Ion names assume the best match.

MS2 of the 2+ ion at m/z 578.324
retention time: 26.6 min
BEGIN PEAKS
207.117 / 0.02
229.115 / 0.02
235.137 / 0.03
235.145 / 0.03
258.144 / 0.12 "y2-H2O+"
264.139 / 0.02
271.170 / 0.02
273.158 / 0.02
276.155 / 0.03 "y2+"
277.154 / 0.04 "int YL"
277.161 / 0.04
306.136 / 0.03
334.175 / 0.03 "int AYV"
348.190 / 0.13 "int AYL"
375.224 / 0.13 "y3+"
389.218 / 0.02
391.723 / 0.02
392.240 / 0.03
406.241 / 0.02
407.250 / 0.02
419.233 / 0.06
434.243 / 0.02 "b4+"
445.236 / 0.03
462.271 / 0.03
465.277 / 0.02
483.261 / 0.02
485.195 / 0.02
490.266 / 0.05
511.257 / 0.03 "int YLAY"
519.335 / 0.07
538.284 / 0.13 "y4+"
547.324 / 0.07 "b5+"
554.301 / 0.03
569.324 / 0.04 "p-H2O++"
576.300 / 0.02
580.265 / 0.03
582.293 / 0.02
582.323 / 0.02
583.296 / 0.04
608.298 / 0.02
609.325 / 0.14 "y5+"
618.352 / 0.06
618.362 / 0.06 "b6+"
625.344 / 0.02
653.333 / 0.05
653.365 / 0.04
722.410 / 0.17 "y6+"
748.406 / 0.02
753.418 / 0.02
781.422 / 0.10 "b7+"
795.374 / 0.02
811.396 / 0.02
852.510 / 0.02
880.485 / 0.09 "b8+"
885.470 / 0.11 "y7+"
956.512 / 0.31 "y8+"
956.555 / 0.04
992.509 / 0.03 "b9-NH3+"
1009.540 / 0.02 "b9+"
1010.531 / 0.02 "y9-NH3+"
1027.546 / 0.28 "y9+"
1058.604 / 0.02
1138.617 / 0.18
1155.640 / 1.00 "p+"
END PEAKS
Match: KAAYLAYVEK
P(correct): 0.99
Molecular formula: C55H86N12O15
Share of listed intensity explained: 71%
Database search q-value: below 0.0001
Source protein: Zinc metalloprotease (CCNA_03619, A0A0H3CCN8)
Neutral mass: 1154.633 Da

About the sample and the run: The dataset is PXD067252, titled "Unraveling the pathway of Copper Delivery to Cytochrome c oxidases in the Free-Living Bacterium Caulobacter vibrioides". Organism: Caulobacter vibrioides NA1000. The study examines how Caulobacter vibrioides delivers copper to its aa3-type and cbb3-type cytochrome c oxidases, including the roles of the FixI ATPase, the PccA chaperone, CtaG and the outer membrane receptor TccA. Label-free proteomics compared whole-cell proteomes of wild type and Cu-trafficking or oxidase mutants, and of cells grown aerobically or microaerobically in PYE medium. Experimental condition: strain: NA1000; material: whole cells. Protein digestion was performed with trypsin. The mass spectrometer used for acquisition was timsTOF Pro.